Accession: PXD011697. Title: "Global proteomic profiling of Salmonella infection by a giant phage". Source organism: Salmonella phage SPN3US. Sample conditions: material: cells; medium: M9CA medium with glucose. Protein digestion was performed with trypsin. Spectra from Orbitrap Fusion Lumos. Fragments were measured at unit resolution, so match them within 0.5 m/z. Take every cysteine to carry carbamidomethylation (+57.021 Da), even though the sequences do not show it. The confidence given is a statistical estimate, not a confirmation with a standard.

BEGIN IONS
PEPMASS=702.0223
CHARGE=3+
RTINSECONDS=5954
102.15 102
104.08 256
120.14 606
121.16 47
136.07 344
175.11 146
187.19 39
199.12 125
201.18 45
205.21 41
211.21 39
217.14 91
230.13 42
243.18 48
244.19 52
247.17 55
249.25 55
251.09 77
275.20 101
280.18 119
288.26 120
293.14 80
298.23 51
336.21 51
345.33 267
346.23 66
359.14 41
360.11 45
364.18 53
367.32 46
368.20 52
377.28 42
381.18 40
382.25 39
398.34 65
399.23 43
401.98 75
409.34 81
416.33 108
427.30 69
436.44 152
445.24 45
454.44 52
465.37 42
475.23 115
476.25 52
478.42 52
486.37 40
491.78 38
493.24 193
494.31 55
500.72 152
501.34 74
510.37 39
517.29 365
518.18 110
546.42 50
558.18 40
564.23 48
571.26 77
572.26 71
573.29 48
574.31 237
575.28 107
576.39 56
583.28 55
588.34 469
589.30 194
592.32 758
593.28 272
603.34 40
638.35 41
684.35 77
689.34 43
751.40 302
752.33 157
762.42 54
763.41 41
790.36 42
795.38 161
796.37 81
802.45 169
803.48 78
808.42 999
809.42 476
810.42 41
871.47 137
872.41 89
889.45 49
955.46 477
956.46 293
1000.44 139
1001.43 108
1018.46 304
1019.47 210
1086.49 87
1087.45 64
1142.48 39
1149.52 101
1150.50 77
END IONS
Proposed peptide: (+42.01)-IHAEVPLSEMFGYATQLR
Confidence: 75%
Next best: none close
Explained peaks: 104.08 -> imm(M), 120.14 -> imm(F), 136.07 -> imm(Y), 175.11 -> y1+, 275.20 -> b2-H2O+, 288.26 -> y2+, 293.14 -> b2+, 336.21 -> a3+, 345.33 -> b6++, 364.18 -> b3+, 416.33 -> y3+, 445.24 -> b8++, 475.23 -> b4-H2O+, 493.24 -> b4+, 494.31 -> b4+ iso1, 500.72 -> b9-H2O++, 517.29 -> y4+, 518.18 -> y4+ iso1, 574.31 -> b5-H2O+, 588.34 -> y5+, 589.30 -> y5+ iso1, 592.32 -> b5+, 593.28 -> b5+ iso1, 689.34 -> b6+, 751.40 -> y6+, 752.33 -> y6+ iso1, 790.36 -> y7-H2O+, 802.45 -> b7+, 803.48 -> b7+ iso1, 808.42 -> y7+, 809.42 -> y7+ iso1, 889.45 -> b8+, 955.46 -> y8+, 956.46 -> y8+ iso1, 1018.46 -> b9+, 1019.47 -> b9+ iso1, 1086.49 -> y9+, 1087.45 -> y9+ iso1, 1149.52 -> b10+, 1150.50 -> b10+ iso1